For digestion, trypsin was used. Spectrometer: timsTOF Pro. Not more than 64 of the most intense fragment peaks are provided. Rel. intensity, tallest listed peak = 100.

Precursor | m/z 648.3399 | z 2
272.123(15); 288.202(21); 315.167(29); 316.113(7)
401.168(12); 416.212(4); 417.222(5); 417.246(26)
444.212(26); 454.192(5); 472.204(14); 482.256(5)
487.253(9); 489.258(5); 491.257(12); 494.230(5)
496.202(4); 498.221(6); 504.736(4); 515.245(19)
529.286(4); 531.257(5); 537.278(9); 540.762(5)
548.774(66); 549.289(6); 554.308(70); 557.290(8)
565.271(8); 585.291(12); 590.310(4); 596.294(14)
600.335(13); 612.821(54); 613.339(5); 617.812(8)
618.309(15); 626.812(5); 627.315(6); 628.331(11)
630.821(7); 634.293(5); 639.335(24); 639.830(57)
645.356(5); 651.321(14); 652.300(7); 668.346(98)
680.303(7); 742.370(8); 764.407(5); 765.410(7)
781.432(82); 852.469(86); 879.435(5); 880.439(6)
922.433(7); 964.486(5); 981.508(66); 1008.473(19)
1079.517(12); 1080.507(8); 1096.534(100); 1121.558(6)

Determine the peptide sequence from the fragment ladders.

The precursor m/z of 648.3399 at charge 2+ translates to a neutral mass of 1294.665 Da.

y ladder as read from the C-terminus, with water plus a proton (19.018) as the base:
y2 288.202: +269.184 = maybe L/I + R; order not shown
y3 417.246: +129.044 = E
y4 554.308: +137.062 = H
y5 668.346: +114.038 = N
y6 781.432: +113.086 = L/I
y7 852.469: +71.037 = A
y8 981.508: +129.039 = E
y9 1096.534: +115.026 = D
From the last y ion to the intact peptide (MH+): 199.14 = maybe A + K; order not shown

b ions read from the N-terminal end; the starting point is a proton (1.007):
b(n) 315.167: +314.160 = maybe K + W; order not shown
b(n) 444.212: +129.045 = E
b(n) 515.245: +71.033 = A
b(n) 628.331: +113.086 = L/I
b(n) 742.370: +114.039 = N
b(n) 879.435: +137.065 = H
b(n) 1008.473: +129.038 = E
b(n) 1121.558: +113.085 = L/I
Remainder from the last b ion to MH+ minus water: 156.10 = R

These singly charged ions give only part of the sequence: [199.14 Da]DEALNHELR. Any L could be I.

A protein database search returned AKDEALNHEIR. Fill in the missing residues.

AK accounts for the 199.14 gap (calc. 199.132).
The peptide's calculated mass is 1294.663 Da.

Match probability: 99%
Fragment ions: y2 (288.202), y3 (417.246), y4 (554.308), y5 (668.346), y6 (781.432), y7 (852.469), y8 (981.508), y8++ (491.257), y9 (1096.534), y9++ (548.774), y10++ (612.821), b3 (315.167), b4 (444.212), b5 (515.245), b6 (628.331), b7 (742.370), b8 (879.435), b9 (1008.473), b9++ (504.736), b10 (1121.558), y4-NH3 (537.278), y5-NH3 (651.321), y6-NH3 (764.407), y8-NH3 (964.486), y8-H2O++ (482.256), y9-NH3 (1079.517), b5-NH3 (498.221), a4 (416.212), a5 (487.253), a6 (600.335), parent-H2O++ (639.335), parent-NH3++ (639.830), int. DEA (316.113), b8 13C (880.439)